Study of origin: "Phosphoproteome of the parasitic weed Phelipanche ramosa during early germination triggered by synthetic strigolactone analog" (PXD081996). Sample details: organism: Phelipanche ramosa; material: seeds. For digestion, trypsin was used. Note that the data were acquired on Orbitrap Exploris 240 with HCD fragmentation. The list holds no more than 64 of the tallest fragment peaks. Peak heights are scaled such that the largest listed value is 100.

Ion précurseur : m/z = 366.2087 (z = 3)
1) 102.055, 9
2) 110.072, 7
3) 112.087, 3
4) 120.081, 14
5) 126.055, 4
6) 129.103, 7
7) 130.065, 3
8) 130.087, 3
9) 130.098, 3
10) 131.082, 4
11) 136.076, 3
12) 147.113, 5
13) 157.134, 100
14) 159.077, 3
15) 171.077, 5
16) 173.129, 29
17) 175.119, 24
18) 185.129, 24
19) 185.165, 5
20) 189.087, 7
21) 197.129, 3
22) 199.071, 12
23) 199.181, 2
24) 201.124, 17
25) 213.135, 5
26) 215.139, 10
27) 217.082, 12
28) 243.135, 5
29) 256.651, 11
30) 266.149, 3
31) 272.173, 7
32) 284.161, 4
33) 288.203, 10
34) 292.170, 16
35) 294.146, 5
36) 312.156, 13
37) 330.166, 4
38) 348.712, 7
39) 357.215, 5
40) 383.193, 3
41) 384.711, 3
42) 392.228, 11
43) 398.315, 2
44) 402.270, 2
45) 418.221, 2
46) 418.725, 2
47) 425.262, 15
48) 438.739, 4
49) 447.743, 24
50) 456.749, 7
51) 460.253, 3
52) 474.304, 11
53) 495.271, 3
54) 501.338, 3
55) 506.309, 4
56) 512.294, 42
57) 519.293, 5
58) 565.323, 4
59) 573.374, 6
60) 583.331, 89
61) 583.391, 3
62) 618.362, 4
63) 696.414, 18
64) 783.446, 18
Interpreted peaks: 175.119 y1+ +R; 288.203 y2+ +L; 425.262 y3+ +H; 213.135 y3++; 512.294 y4+ +S; 256.651 y4++; 583.331 y5+ +A; 292.170 y5++; 696.414 y6+ +I; 348.712 y6++; 783.446 y7+ +S; 392.228 y7++; 456.749 y8++ +E; 185.129 b2+ +AL; 495.271 y4-NH3+; 565.323 y5-H2O+; 447.743 y8-H2O++; 383.193 b4-H2O+; 157.134 a2+; 131.082 internal AS-CO; 159.077 internal AS; 173.129 internal SI-CO; 189.087 internal ES-CO; 199.071 internal ES-H2O; 201.124 internal SI; 215.139 internal LE-CO; 217.082 internal ES; 243.135 internal LE; 312.156 internal LES-H2O; 330.166 internal LES; 102.055 imm. E; 110.072 imm. H; 112.087 imm. R-NH3
Possible peptides: {"ALESIASHLR": 0.99}
Calculated monoisotopic mass: 1095.6037 Da | Mass error: +0.6 ppm | Cleavages seen: 8 of 9 | Neutral mass: 1095.604 Da